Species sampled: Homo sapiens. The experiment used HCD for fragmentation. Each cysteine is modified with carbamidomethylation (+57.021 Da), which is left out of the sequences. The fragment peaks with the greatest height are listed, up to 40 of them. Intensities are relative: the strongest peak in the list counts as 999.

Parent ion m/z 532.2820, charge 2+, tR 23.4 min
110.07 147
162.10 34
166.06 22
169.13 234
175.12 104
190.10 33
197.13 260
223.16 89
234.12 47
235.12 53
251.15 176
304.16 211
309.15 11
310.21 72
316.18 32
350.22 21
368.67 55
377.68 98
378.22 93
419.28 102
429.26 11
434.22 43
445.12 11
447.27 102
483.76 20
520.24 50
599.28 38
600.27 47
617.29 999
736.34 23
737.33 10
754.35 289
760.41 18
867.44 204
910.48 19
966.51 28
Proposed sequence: PVLHPSEER [99%]
Matched intensity: 92%
From protein: Endosomal transmembrane epsin interactor 1 (ENTREP1, Q15884)
Position in protein: 277-285
Taxon: Homo sapiens
Residues the ladder does not order: S6-E7
Peak labels:
110.07 147 immonium H
162.10 34 unknown
166.06 22 unknown
169.13 234 a2
175.12 104 y1
190.10 33 unknown
197.13 260 b2
223.16 89 int. LH-CO
234.12 47 unknown
235.12 53 int. HP
251.15 176 int. LH
304.16 211 y2
309.15 11 y5^2
310.21 72 b3
316.18 32 unknown
350.22 21 int. VLH
368.67 55 y6-H2O^2
377.68 98 y6^2
378.22 93 unknown
419.28 102 a4
429.26 11 b4-H2O
434.22 43 y7^2
445.12 11 unknown
447.27 102 b4
483.76 20 y8^2
520.24 50 y4
599.28 38 y5-H2O
600.27 47 y5-NH3
617.29 999 y5
736.34 23 y6-H2O
737.33 10 y6-NH3
754.35 289 y6
760.41 18 b7
867.44 204 y7
910.48 19 unknown
966.51 28 y8